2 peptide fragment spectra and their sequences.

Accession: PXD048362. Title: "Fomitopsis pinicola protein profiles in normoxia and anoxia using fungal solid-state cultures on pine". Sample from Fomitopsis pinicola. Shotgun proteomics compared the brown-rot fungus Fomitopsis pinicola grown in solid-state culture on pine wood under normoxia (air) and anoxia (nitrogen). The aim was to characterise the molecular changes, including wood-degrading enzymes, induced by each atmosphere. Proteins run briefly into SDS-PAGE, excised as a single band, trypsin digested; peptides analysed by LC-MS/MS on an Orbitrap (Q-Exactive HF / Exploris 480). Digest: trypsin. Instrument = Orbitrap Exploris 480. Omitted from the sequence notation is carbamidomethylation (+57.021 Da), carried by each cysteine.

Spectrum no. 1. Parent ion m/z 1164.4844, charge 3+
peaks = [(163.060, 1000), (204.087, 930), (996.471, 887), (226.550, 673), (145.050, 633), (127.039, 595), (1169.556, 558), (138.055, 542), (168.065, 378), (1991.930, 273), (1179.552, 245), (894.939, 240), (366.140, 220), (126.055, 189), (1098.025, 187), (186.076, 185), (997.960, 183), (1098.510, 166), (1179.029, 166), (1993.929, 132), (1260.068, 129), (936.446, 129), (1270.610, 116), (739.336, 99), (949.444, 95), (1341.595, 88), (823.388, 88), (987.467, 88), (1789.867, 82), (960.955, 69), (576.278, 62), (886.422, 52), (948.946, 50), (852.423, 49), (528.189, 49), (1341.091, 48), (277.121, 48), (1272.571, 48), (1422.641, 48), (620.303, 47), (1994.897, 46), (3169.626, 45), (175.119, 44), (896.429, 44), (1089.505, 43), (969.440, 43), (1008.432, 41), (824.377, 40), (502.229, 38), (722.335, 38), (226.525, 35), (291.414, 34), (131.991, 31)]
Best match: FEN(+1702.58)KTPGYIYGNTER (0.90)
Bonds covered: 7 of 14
Source protein: Beta-mannosidase A (FOMPIDRAFT_63334, S8F5T1)
Protein positions: 538-552
Interpreted peaks:
175.119: y1 +R
576.278: y5
739.336: y6 +Y
852.423: y7 +I
1169.556: y10 +PGY
277.121: b2 +FE
620.303: b5 +NKT
1270.610: b11
502.229: b4-NH3
138.055: HexNAc fragment oxonium
168.065: HexNAc-2H2O oxonium
186.076: HexNAc-H2O oxonium
204.087: HexNAc oxonium
366.140: HexHexNAc oxonium
528.189: Hex2HexNAc oxonium
894.939: Y0 2+
996.471: Y1 2+
1179.029: Y3 2+
1260.068: Y4 2+
1341.091: Y5 2+
1991.930: Y1
1341.595: Y5 2+ 13C

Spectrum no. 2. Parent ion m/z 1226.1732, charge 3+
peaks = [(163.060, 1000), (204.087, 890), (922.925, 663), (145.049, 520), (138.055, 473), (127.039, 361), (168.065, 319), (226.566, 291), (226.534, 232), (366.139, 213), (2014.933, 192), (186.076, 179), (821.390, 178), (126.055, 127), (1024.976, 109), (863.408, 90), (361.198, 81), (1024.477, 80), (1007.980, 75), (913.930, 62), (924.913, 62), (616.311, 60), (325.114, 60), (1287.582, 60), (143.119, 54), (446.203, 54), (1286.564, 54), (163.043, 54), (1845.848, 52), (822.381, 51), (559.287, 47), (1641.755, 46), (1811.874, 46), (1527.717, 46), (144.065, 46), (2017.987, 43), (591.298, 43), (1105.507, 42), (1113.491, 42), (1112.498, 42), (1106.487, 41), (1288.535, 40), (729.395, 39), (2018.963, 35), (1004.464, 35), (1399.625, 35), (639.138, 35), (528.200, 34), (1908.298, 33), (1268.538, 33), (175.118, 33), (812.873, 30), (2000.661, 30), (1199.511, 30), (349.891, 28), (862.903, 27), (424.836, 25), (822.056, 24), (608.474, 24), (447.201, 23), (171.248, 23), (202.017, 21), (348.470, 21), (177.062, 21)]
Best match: GIPGYQLSSGN(+1864.63)FTEWR (0.90)
Bonds covered: 6 of 15
Source protein: beta-galactosidase (FOMPIDRAFT_1152995, S8EYH2)
Protein positions: 830-845
Interpreted peaks:
175.118: y1 +R
361.198: y2 +W
591.298: y4 +TE
1641.755: y14
821.390: y14 2+
616.311: b6
729.395: b7 +L
446.203: y7-H2O 2+
812.873: y14-NH3 2+
143.119: a2
138.055: HexNAc fragment oxonium
144.065: HexNAc fragment oxonium
168.065: HexNAc-2H2O oxonium
186.076: HexNAc-H2O oxonium
204.087: HexNAc oxonium
366.139: HexHexNAc oxonium
528.200: Hex2HexNAc oxonium
1007.980: Y1 2+
1811.874: Y0
2014.933: Y1
559.287: internal PGYQL